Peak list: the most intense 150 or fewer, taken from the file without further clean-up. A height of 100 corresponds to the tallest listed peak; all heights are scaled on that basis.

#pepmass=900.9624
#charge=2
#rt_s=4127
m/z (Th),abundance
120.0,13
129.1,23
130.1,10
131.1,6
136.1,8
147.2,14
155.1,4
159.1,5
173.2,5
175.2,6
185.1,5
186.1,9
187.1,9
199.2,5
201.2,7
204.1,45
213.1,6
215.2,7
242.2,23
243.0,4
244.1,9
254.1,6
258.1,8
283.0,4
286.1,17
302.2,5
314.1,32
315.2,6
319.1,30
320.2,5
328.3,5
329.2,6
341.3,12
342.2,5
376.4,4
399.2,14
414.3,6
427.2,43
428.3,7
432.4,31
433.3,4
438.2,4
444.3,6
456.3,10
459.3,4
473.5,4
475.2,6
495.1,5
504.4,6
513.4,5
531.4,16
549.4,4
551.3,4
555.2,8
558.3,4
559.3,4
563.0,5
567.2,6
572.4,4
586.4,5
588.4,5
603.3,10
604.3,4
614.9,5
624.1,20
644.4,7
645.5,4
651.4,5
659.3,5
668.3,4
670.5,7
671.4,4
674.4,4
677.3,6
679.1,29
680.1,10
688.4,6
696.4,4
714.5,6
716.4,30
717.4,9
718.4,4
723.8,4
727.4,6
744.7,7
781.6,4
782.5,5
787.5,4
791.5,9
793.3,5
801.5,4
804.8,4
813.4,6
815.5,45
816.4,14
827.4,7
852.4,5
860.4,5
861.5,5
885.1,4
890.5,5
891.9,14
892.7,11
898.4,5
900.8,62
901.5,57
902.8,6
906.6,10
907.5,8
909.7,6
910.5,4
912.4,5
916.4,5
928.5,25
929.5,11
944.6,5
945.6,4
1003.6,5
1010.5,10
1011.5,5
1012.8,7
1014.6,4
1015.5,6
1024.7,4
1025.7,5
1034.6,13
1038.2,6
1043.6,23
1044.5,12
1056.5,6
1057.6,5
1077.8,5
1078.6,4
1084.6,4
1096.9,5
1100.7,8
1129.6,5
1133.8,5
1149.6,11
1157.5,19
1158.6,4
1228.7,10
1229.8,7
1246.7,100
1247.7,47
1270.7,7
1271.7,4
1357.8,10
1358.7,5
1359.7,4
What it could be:
#1 C[Pyro-carbamidomethyl]GILQPDKDFLVLDGK 75%
Annotated peaks: 147.2 [y1], 204.1 [y2], 319.1 [y3], 432.4 [y4], 531.4 [y5], 644.4 [y6], 791.5 [y7], 906.6 [y8], 1034.6 [y9], 1149.6 [y10], 1246.7 [y11], 624.1 [y11++], 314.1 [b3], 427.2 [b4], 555.2 [b5], 1010.5 [b9], 1157.5 [b10], 129.1 [y1-H2O], 186.1 [y2-H2O], 187.1 [y2-NH3], 302.2 [y3-NH3], 414.3 [y4-H2O], 1228.7 [y11-H2O], 1357.8 [y12-NH3], 286.1 [a3], 399.2 [a4], 891.9 [p-H2O++], 120.0 [imm F], 428.3 [b4 M+1], 433.3 [y4 M+1], 1011.5 [b9 M+1], 1158.6 [b10 M+1], 1229.8 [y11-H2O M+1], 1247.7 [y11 M+1], 1358.7 [y12-NH3 M+1]

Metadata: The sample analysed here came from Exaiptasia diaphana. Experimental condition: material: host tissue fraction (symbionts removed). Cleaved with trypsin. Which instrument and fragmentation? Orbitrap Fusion Lumos and HCD. Expect fragment mass errors of up to 0.5 m/z.